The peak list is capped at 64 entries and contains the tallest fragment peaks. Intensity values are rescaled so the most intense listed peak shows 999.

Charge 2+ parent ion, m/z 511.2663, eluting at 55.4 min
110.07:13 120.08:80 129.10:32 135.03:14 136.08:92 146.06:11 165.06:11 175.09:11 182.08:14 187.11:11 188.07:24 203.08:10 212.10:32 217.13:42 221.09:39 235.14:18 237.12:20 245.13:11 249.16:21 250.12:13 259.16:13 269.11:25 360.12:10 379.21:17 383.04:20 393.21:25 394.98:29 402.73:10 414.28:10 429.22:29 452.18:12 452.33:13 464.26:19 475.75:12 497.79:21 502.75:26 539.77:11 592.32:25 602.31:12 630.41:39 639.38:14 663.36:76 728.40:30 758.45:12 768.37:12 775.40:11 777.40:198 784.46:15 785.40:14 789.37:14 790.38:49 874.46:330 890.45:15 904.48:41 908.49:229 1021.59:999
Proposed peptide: FPNAQRAFA
Chance of being right: 0.99
Mods: none | Formula: C47H68N14O12 | Theoretical neutral mass: 1020.5141 Da | Precursor mass error: +3.8 ppm | Share of listed intensity explained: 31%
Fragment ions:
110.07 13 ?
120.08 80 immonium F
129.10 32 ?
135.03 14 ?
136.08 92 ?
146.06 11 ?
165.06 11 ?
175.09 11 ?
182.08 14 ?
187.11 11 ?
188.07 24 ?
203.08 10 ?
212.10 32 ?
217.13 42 a2
221.09 39 ?
235.14 18 ?
237.12 20 y2
245.13 11 b2
249.16 21 ?
250.12 13 ?
259.16 13 ?
269.11 25 ?
360.12 10 ?
379.21 17 ?
383.04 20 ?
393.21 25 b7²⁺
394.98 29 ?
402.73 10 ?
414.28 10 ?
429.22 29 y8-NH3²⁺
452.18 12 ?
452.33 13 ?
464.26 19 y4
475.75 12 ?
497.79 21 ?
502.75 26 parent-NH3²⁺
539.77 11 ?
592.32 25 y5
602.31 12 ?
630.41 39 ?
639.38 14 ?
663.36 76 y6
728.40 30 ?
758.45 12 ?
768.37 12 b7-NH3
775.40 11 ?
777.40 198 y7
784.46 15 ?
785.40 14 b7
789.37 14 ?
790.38 49 ?
874.46 330 y8
890.45 15 ?
904.48 41 ?
908.49 229 ?
1021.59 999 ?

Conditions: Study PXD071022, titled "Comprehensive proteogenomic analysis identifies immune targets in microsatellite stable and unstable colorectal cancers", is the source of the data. The analysed material came from Homo sapiens. The experiment did not involve protease digestion of the sample. Measurements were performed with Orbitrap Ascend as the instrument.